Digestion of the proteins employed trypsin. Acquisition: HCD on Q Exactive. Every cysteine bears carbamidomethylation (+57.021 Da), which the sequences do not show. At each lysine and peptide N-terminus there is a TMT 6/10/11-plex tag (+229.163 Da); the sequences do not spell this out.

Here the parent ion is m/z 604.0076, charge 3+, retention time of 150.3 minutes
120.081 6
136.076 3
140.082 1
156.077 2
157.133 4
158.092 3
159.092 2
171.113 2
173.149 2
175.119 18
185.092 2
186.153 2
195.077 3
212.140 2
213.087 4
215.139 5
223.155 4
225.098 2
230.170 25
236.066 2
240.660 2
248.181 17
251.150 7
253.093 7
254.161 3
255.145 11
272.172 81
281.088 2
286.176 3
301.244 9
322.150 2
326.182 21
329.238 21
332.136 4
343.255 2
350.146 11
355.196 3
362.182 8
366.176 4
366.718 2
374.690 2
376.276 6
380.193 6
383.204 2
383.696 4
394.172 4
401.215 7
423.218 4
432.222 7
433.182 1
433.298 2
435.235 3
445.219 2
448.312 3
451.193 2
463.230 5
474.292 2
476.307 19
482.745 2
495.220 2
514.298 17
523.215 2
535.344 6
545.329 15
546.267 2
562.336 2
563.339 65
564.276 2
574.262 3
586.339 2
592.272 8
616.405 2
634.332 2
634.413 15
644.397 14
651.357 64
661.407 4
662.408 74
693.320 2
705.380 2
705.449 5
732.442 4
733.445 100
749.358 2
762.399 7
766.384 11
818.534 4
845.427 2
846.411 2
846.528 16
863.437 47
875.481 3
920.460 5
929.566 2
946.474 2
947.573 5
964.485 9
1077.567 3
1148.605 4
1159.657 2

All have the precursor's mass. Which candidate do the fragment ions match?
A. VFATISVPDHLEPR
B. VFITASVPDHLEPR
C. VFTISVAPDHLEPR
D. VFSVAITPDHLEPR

Best fit: D

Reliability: high
Labelled peaks:
120.081  imm(F)
158.092  y1-NH3
171.113  internal VA
175.119  y1
185.092  internal PD-CO
213.087  internal PD
215.139  internal IT
223.155  internal HL-CO
225.098  internal DH-CO
230.170  tag ion
251.150  internal HL
253.093  internal DH
254.161  y2-H2O
255.145  y2-NH3
272.172  y2
286.176  internal AIT
301.244  a1
326.182  y5 2+
329.238  b1
350.146  internal PDH
362.182  internal HLE-H2O
366.176  internal DHL
374.690  y6-H2O 2+
380.193  internal HLE
383.204  y3-H2O
383.696  y6 2+
401.215  y3
423.218  y7-H2O 2+
432.222  y7 2+
448.312  a2
451.193  internal TPDH
463.230  internal PDHL
476.307  b2
482.745  y8 2+
495.220  internal DHLE
514.298  y4
535.344  a3
545.329  b3-H2O
563.339  b3
592.272  internal PDHLE
634.332  y5-NH3
634.413  a4
644.397  b4-H2O
651.357  y5
662.408  b4
705.449  a5
733.445  b5
749.358  y6-NH3
766.384  y6
818.534  a6
845.427  y7-H2O
846.411  y7-NH3
846.528  b6
863.437  y7
929.566  b7-H2O
946.474  y8-H2O
947.573  b7
964.485  y8
1077.567  y9
1148.605  y10
1159.657  b9